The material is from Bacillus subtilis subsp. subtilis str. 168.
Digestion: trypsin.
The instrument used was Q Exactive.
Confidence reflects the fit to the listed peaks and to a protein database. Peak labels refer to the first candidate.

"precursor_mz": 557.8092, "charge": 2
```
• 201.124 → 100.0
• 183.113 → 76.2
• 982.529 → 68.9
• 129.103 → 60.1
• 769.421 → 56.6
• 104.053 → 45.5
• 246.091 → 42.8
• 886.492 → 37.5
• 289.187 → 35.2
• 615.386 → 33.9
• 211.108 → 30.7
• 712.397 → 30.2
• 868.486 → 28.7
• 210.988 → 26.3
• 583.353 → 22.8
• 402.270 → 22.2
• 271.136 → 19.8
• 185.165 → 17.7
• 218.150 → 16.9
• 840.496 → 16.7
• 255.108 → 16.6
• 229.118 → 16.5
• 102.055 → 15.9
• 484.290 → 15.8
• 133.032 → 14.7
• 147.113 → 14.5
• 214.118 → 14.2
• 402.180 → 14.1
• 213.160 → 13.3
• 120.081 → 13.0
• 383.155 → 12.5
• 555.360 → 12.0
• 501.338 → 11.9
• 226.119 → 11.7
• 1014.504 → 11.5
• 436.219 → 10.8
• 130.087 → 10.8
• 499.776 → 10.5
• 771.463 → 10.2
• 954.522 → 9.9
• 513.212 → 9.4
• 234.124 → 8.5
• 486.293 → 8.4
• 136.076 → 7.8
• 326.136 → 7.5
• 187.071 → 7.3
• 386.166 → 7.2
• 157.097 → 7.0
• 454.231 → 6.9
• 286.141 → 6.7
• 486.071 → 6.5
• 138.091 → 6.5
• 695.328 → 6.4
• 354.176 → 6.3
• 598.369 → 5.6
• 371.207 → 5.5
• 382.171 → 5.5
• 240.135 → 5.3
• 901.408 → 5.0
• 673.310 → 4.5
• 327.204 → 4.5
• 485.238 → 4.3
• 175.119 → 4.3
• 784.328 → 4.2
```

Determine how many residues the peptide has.
The peptide has 11 residues.

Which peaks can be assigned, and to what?
a1 = 102.055 | y1-H2O = 129.103 | y1-NH3 = 130.087 | y1 = 147.113 | a2 = 201.124 | b2-H2O = 211.108 | y2 = 218.150 | b2 = 229.118 | y3 = 289.187 | b3-H2O = 326.136 | int(NVL) = 327.204 | b4-H2O = 383.155 | int(DGVN) = 386.166 | y4 = 402.270 | y10-H2O++ = 484.290 | y5 = 501.338 | y6 = 615.386 | b7-H2O = 695.328 | y8 = 771.463 | y9-H2O = 868.486 | y9 = 886.492

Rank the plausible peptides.
EVDGVNVLAAK
How sure: 0.99

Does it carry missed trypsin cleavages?
Zero missed sites.